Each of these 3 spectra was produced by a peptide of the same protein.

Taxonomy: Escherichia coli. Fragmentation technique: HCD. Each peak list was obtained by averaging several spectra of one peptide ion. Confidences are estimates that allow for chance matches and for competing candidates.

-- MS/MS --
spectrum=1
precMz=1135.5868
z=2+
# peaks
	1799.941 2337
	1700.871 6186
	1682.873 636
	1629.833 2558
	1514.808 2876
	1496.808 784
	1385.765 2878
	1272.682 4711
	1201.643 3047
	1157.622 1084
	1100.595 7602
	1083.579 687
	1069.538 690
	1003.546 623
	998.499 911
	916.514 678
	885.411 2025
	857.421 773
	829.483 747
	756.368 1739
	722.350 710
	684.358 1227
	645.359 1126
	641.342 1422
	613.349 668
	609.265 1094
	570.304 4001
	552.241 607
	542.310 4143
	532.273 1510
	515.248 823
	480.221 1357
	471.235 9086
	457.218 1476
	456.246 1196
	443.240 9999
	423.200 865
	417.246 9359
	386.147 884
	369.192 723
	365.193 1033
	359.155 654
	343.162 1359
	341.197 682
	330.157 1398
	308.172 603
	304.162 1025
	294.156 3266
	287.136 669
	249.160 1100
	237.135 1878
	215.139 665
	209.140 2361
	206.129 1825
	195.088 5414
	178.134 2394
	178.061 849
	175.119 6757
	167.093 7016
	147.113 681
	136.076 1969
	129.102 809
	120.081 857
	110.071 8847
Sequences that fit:
- LYGHVADELATPSSAILDIER - firm, 99%
Ion assignments: 443.240: a(4); 417.246: y(3); 471.235: b(4); 110.071: immonium H; 1100.595: y(10); 167.093: internal GH-CO; 175.119: y(1); 1700.871: y(16); 195.088: internal GH; 1272.682: y(12); 542.310: a(5); 570.304: b(5); 294.156: internal GHV; 1201.643: y(11); 1385.765: y(13); 1514.808: y(14); 1629.833: y(15); 209.140: internal HV-CO; 1799.941: y(17); 885.411: b(8); 136.076: immonium Y; 237.135: internal HV; 756.368: b(7); 532.273: y(4); 457.218: internal YGHV; 641.342: b(6); 343.162: internal PSSA; 456.246: internal PSSAI; 645.359: y(5); 249.160: a(2); 365.193: internal GHVA; 304.162: y(2); 998.499: b(9); 423.200: internal HVAD; 515.248: y(4)-NH3; 1496.808: y(14)-H2O; 857.421: a(8); 829.483: y(7); 1069.538: b(10); 1083.579: y(10)-NH3; 916.514: y(8); 287.136: y(2)-NH3; 613.349: a(6); 1682.873: y(16)-H2O; 1003.546: y(9); 308.172: internal HVA

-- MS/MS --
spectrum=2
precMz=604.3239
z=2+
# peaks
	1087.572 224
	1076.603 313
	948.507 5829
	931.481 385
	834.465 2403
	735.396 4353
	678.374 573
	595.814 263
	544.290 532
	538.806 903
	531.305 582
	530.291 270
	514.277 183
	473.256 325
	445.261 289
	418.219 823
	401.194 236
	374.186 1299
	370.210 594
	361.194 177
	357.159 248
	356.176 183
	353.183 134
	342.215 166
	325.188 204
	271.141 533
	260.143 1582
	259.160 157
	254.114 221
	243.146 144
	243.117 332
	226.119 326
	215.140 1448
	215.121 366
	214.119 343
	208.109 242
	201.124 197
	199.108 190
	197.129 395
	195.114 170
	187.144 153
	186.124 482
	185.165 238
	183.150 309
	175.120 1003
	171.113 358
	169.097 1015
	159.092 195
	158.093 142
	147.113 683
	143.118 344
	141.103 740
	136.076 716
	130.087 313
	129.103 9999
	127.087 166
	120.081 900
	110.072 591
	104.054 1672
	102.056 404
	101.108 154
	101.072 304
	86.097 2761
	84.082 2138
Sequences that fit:
- MKNVGFIGWR - firm, 99%
Ion assignments: 948.507: y(8); 735.396: y(6); 86.097: immonium L/I; 834.465: y(7); 84.082: immonium K-NH3; 104.054: immonium M; 260.143: b(2); 374.186: b(3); 175.120: y(1); 538.806: y(9)²⁺; 120.081: immonium F; 418.219: y(3); 531.305: y(4); 678.374: y(5); 271.141: internal NVG; 186.124: internal NV-CO; 931.481: y(8)-NH3; 171.113: internal IG; 143.118: internal IG-CO; 214.119: internal NV; 243.117: b(2)-NH3; 473.256: b(4); 1076.603: y(9); 445.261: a(4); 595.814: parent-NH3²⁺; 357.159: b(3)-NH3; 401.194: y(3)-NH3; 159.092: immonium W; 514.277: y(4)-NH3; 356.176: b(3)-H2O; 342.215: internal KNV; 101.108: immonium K; 243.146: internal KN; 158.093: y(1)-NH3

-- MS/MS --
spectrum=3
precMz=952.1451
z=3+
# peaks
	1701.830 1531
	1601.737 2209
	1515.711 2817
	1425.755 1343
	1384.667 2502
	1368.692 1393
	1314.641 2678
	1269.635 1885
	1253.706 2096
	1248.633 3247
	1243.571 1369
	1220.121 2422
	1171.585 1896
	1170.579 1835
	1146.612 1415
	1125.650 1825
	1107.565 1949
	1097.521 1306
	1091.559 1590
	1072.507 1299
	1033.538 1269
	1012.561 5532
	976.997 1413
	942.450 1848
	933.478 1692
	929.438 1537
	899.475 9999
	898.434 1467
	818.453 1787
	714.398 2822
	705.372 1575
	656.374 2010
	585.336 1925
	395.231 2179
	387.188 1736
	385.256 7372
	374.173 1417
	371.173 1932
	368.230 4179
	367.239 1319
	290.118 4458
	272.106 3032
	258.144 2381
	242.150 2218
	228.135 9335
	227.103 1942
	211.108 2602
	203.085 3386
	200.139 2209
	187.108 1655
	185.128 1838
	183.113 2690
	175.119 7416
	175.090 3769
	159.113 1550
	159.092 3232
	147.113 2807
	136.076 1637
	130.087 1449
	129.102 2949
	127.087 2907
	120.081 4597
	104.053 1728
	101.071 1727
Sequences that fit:
- LNMGPEFLSAFTVGDQLLWGAAEPLR and a sodium ion in place of a proton (+21.982 Da), position not fixed by the fragments - firm, 99%
Ion assignments: 899.475: y(8); 228.135: b(2); 175.119: y(1); 385.256: y(3); 1012.561: y(9); 120.081: immonium F; 368.230: y(3)-NH3; 1248.633: y(23)²⁺; 159.092: immonium W; 211.108: b(2)-NH3; 1220.121: y(22)²⁺; 258.144: internal TVG; 242.150: internal QL; 200.139: a(2); 1601.737: b(15); 1253.706: y(11); 656.374: y(6); 227.103: internal EP; 585.336: y(5); 1171.585: y(21)²⁺; 1125.650: y(10); 104.053: immonium M; 101.071: immonium Q; 1425.755: y(13)

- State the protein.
  Aspartate-semialdehyde dehydrogenase (asd, P0A9Q9).

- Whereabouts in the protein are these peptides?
  MKNVGFIGWR (1-10), LYGHVADELATPSSAILDIER (182-202), LNMGPEFLSAFTVGDQLLWGAAEPLR (335-360).

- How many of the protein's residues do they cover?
  Residues covered: 57; residues in the protein: 367; coverage: 16%.